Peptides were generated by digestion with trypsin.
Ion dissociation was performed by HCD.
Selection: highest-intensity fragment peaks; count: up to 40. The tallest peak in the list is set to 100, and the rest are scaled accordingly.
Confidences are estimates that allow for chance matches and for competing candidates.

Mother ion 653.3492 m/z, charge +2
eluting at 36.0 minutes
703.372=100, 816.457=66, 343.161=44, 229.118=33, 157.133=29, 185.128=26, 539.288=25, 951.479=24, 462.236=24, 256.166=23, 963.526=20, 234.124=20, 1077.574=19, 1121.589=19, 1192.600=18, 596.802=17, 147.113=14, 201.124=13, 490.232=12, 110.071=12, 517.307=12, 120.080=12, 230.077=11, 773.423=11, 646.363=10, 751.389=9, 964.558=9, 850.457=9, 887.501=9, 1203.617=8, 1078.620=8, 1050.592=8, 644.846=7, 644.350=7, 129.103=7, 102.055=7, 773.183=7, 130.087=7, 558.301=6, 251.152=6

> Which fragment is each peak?
147.113 [y1 +K], 517.307 [y4 +VRD], 703.372 [y6 +GE], 816.457 [y7 +L], 963.526 [y8 +F], 1077.574 [y9 +N], 539.288 [y9^2+], 1192.600 [y10 +D], 596.802 [y10^2+], 229.118 [b2 +LD], 343.161 [b3 +N], 490.232 [b4 +F], 129.103 [y1-H2O], 130.087 [y1-NH3], 201.124 [a2], 462.236 [a4], 230.077 [int. DN], 102.055 [immonium E], 120.080 [immonium F]

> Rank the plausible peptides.
LDNFLGEVRDK, probability 0.90